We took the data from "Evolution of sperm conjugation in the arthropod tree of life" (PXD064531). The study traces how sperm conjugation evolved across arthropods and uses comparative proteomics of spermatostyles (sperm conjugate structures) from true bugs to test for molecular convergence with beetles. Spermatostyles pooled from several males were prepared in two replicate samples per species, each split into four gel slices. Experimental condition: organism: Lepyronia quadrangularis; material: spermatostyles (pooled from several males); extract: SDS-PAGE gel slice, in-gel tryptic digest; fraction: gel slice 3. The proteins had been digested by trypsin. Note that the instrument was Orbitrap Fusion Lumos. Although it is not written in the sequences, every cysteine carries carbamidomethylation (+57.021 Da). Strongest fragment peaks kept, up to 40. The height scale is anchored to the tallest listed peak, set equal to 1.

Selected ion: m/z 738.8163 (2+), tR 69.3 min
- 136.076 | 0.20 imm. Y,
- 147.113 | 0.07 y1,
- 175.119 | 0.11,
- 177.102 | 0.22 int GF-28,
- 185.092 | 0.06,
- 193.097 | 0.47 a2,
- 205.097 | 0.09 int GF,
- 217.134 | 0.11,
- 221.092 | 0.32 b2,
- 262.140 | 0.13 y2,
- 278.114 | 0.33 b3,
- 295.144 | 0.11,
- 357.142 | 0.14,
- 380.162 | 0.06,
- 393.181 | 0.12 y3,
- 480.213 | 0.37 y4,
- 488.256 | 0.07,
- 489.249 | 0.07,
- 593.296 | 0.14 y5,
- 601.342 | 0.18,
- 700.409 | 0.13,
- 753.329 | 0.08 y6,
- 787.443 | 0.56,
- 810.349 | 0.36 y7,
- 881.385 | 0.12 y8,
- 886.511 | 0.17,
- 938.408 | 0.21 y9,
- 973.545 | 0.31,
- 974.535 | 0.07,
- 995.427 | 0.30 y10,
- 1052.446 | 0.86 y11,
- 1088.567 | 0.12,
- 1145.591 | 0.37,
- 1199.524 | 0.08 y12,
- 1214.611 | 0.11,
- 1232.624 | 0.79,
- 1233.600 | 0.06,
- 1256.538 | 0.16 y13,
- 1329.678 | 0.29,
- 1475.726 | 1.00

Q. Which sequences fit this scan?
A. GYGFGGGAGCLSMDK - secure